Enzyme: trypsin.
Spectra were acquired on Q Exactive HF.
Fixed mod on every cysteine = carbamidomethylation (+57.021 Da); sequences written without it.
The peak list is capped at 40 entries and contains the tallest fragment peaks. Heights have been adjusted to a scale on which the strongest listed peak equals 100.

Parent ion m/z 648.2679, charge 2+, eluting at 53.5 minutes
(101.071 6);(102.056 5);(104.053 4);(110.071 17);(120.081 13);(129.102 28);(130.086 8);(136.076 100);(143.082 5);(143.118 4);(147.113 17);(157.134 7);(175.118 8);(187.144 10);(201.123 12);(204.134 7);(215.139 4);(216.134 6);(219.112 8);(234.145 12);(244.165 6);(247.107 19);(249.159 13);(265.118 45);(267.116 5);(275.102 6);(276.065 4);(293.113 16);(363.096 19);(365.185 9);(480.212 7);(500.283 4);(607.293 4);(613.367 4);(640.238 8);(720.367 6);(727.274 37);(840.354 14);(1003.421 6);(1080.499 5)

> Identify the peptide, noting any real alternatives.
  EYYISCDMSK, 99%

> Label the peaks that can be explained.
mz,ion
136.076,immonium Y
265.118,a2
727.274,y6
129.102,y1-H2O
363.096,int. SCD
147.113,y1
293.113,b2
840.354,y7
201.123,int. IS
234.145,y2
365.185,y3
130.086,y1-NH3
640.238,y5
480.212,y4
275.102,b2-H2O
216.134,y2-H2O
1003.421,y8
102.056,a1
104.053,immonium M
276.065,int. CD